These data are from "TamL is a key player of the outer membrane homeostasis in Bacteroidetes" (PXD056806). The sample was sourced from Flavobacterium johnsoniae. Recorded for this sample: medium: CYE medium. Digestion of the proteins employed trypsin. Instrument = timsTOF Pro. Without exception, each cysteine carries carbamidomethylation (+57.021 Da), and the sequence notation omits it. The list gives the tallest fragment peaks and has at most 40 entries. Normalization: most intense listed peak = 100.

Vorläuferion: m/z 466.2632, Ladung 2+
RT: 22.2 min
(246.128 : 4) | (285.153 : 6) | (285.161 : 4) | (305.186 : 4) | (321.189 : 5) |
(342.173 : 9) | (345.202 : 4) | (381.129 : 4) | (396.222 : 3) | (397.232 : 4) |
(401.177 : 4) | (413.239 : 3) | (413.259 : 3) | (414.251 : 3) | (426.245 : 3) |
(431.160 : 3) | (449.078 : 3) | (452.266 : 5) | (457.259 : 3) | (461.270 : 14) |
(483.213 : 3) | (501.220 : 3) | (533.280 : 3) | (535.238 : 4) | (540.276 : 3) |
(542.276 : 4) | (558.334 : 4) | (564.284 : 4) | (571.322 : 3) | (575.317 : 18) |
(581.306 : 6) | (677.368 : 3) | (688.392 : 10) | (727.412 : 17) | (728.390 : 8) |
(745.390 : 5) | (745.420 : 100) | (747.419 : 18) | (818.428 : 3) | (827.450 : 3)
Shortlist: {"SVGLNGVGTK": "99%"}
Monoisotopic mass: 930.5134 Da
Error: -1.7 ppm
Bond coverage: 5 of 9
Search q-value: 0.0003
Marked peaks:
745.420,y(8)
575.317,y(6)
727.412,y(8)-H2O
461.270,y(5)
688.392,y(7)
728.390,y(8)-NH3
305.186,y(3)
457.259,prec-H2O++
827.450,y(9)-NH3